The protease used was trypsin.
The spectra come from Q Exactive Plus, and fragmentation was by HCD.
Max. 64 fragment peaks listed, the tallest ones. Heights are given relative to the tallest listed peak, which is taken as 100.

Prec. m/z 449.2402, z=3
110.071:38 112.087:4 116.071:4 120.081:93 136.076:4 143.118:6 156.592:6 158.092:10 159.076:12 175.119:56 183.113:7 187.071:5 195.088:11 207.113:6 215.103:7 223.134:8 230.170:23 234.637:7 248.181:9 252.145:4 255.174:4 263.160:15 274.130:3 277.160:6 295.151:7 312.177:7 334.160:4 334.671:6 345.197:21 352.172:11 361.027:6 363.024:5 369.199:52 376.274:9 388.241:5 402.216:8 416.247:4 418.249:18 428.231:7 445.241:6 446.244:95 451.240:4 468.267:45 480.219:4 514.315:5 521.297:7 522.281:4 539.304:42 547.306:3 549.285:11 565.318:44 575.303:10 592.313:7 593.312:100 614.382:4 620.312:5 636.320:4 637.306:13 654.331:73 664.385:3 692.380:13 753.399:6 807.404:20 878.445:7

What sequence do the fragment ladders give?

Precursor m/z 449.2402, charge 3+, neutral mass 1344.699 Da.

y ladder from the C-terminus, baseline water + proton = 19.018:
y1 175.119: +156.101 = R
y2 312.177: +137.058 = H
y3 369.199: +57.022 = G
y4 468.267: +99.068 = V
y5 539.304: +71.037 = A
y6 654.331: +115.027 = maybe D
y7 753.399: +99.068 = V
Between the last y ion and the whole peptide (MH+): 592.31 = an unresolved gap

The b ions, taken from the N-terminus, build up from a proton (1.007):
b1 345.197: +344.190 = D with the terminal +229.16
b2 446.244: +101.047 = T
b3 593.312: +147.068 = F
b4 692.380: +99.068 = V
b5 807.404: +115.024 = maybe D
b6 878.445: +71.041 = A

So far the sequence reads [+229.1629]-DTFV[115.024 Da]AVGHR, with masses in place of the unread parts.

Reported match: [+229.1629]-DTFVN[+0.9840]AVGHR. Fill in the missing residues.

N[+0.9840] weighs 115.027, for the gap of 115.024.
Total: 1344.699 Da calculated, 1344.699 Da from the precursor.

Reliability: 0.99
Fragment ions: 593.312 b3, 446.244 b2, 120.081 imm F, 654.331 y6, 175.119 y1, 369.199 y3, 468.267 y4, 565.318 a3, 539.304 y5, 110.071 imm H, 230.170 cleaved tag, 345.197 b1, 807.404 b5, 418.249 a2, 637.306 y6-NH3, 692.380 b4, 159.076 internal-N[+0.9840]A-CO, 352.172 y3-NH3, 195.088 internal-GH, 158.092 y1-NH3, 575.303 b3-H2O, 312.177 y2, 295.151 y2-NH3, 878.445 b6, 428.231 b2-H2O, 234.637 y4(2+), 215.103 internal-VN[+0.9840], 753.399 y7, 156.592 y2(2+), 187.071 internal-N[+0.9840]A, 522.281 y5-NH3, 451.240 y4-NH3, 112.087 imm R-NH3, 664.385 a4